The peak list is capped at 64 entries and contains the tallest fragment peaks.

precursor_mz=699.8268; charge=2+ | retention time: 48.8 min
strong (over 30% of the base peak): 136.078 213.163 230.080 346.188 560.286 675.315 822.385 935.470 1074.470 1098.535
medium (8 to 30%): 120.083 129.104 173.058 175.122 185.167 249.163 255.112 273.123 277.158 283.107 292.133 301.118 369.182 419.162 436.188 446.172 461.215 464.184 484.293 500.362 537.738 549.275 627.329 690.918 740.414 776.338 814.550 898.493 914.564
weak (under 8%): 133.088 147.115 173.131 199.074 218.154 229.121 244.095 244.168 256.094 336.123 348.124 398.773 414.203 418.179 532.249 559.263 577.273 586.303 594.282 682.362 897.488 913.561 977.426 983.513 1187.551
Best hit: GDGAYLFDVDGNR
Reliability: secure
Mods: none
Explained intensity: 62%
Bond coverage: 10 of 12
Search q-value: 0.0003
Protein: Glutamate-1-semialdehyde 2,1-aminomutase (hemL, A0AAW8R7Z1)
Position in protein: 43-55
Organism: Carnobacterium divergens
Neutral mass: 1397.639 Da
Interpreted peaks: y1 at 175.122 | y3 at 346.188 | y4 at 461.215 | y5 at 560.286 | y6 at 675.315 | y7 at 822.385 | y8 at 935.470 | y9 at 1098.535 | b2 at 173.058 | b3 at 230.080 | b4 at 301.118 | b5 at 464.184 | b6 at 577.273 | b4-H2O at 283.107 | b5-H2O at 446.172 | b6-H2O at 559.263 | a4 at 273.123 | a5 at 436.188 | a6 at 549.275 | internal DGA at 244.095 | internal YL-CO at 249.163 | internal YL at 277.158 | internal GAY at 292.133 | Imm-F at 120.083 | Imm-Y at 136.078

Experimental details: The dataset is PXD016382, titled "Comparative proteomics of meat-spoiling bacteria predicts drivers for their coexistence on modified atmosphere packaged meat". Experimental condition: material: bacterial cells; medium: meat simulation medium; time: exponential growth phase. The peptides come from proteins digested with trypsin. MS instrument: Q Exactive HF-X | fragmentation: HCD.